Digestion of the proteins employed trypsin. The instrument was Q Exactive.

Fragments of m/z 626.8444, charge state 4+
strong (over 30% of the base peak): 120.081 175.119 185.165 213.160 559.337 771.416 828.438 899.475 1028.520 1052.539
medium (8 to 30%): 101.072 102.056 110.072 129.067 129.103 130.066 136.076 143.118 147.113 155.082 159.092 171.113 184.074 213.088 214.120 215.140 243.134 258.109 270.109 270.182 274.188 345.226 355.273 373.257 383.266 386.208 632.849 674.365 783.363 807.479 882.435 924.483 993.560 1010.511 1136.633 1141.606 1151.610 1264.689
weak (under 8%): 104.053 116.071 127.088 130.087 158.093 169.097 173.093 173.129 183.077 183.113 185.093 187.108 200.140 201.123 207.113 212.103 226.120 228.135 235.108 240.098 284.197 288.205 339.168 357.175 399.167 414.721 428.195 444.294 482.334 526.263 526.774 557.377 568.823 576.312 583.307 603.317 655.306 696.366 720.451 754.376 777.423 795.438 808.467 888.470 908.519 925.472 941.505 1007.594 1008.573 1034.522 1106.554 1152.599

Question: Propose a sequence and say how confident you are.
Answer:
1) VIGLVTSHTVEQVLEAGPDWVVR: 99%

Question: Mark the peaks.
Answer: y1 at 175.119, y2 at 274.188, y3 at 373.257, y4 at 559.337, y5 at 674.365, y6 at 771.416, y6^2 at 386.208, y7 at 828.438, y7^2 at 414.721, y8 at 899.475, y9 at 1028.520, y10 at 1141.606, b2 at 213.160, b3 at 270.182, b4 at 383.266, b5 at 482.334, b8 at 807.479, b9 at 908.519, b10 at 1007.594, b11 at 1136.633, b11^2 at 568.823, b12 at 1264.689, b12^2 at 632.849, y1-NH3 at 158.093, y9-H2O at 1010.511, y19-H2O^2 at 1052.539, a2 at 185.165, a4 at 355.273, internal GP-CO at 127.088, internal AG at 129.067, internal IG-CO at 143.118, internal GP at 155.082, internal IG at 171.113, internal VT-CO at 173.129, internal VT-H2O at 183.113, internal PD-CO at 185.093, internal QV-CO at 200.140, internal VT at 201.123, internal PD at 213.088, internal LE-CO at 215.140, internal AGP at 226.120, internal QV at 228.135, internal EQ-H2O at 240.098, internal LE at 243.134, internal EQ at 258.109, internal GPD at 270.109, internal IGL at 284.197, internal VEQ-H2O at 339.168, internal VEQ at 357.175, internal PDW at 399.167, imm Q at 101.072, imm E at 102.056, imm H at 110.072, imm W at 159.092